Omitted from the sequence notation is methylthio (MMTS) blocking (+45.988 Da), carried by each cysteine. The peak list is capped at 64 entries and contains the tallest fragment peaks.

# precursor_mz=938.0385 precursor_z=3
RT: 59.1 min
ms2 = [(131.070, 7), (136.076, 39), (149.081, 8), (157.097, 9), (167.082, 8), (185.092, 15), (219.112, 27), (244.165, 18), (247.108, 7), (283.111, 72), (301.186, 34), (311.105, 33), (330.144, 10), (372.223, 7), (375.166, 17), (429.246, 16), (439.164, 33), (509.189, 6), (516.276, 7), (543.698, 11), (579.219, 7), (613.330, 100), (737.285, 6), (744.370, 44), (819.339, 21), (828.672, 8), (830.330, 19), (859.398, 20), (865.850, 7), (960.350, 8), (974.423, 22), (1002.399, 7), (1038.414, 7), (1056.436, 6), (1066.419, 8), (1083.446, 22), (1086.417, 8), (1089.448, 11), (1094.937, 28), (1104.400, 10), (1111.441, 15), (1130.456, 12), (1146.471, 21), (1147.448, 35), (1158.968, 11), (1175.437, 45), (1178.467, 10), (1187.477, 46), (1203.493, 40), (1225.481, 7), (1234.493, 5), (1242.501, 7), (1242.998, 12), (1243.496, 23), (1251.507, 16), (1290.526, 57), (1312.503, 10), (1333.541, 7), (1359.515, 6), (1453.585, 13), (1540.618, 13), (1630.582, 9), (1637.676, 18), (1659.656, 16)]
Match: M(+15.99)YQGGAGGAEGSAPSYSGGDDDMPSGAGPK with a sodium ion in place of a proton (+21.982 Da) (unlocalised), 90%
Species: Marchantia polymorpha
Measured neutral mass: 2811.094 Da
Identified fragments:
* 136.08 = Imm-Y
* 157.10 = internal-PS-CO
* 167.08 = internal-PS-H2O
* 185.09 = internal-PS
* 244.17 = y2
* 247.11 = b2-CH4SO
* 283.11 = a2
* 301.19 = y3
* 311.11 = b2
* 372.22 = y4
* 375.17 = b3-CH4SO
* 429.25 = y5
* 439.16 = b3
* 516.28 = y6
* 613.33 = y7
* 744.37 = y8
* 819.34 = y17²⁺
* 859.40 = y9
* 960.35 = b10
* 974.42 = y10
* 1002.40 = y21²⁺
* 1066.42 = y23²⁺
* 1086.42 = y24-NH3²⁺
* 1089.45 = y11
* 1094.94 = y24²⁺
* 1104.40 = b12
* 1111.44 = b13-CH4SO
* 1130.46 = y25²⁺
* 1146.47 = y12
* 1147.45 = a13
* 1158.97 = y26²⁺
* 1175.44 = b13
* 1178.47 = y27-H2O²⁺
* 1187.48 = y27²⁺
* 1203.49 = y13
* 1242.50 = y28-H2O²⁺
* 1243.00 = y28-NH3²⁺
* 1243.50 = y28-NH3²⁺ 13C
* 1251.51 = y28²⁺
* 1290.53 = y14
* 1359.52 = b15
* 1453.59 = y15
* 1540.62 = y16
* 1637.68 = y17
* 1659.66 = b19-CH4SO

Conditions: Organism of origin: Marchantia polymorpha. Digestion enzyme: trypsin. MS2 spectra: HCD, acquired on Orbitrap Exploris 480.